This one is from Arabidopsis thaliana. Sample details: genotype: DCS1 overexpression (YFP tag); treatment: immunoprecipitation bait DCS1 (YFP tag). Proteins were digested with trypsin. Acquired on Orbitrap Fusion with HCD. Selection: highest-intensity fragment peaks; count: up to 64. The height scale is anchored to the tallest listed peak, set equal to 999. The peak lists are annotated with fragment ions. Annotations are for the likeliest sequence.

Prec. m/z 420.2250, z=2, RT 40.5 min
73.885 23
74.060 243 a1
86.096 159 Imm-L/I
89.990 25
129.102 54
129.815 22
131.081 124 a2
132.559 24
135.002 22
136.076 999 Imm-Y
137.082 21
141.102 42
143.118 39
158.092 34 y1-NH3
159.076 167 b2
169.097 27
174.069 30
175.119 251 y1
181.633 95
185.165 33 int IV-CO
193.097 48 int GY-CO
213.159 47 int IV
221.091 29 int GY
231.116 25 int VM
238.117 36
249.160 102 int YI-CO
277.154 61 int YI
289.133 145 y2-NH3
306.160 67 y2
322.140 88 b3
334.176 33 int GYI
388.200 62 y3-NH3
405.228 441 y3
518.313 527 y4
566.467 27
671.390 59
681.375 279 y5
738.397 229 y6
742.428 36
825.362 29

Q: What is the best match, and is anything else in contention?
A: TGYIVMR (confidence 0.99)

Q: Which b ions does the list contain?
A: b2 and b3.

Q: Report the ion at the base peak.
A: m/z 136.076 = Imm-Y; the immonium ion of tyrosine.

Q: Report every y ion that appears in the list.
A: y1, y2, y3, y4, y5 and y6.

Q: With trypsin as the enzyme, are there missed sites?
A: There are none.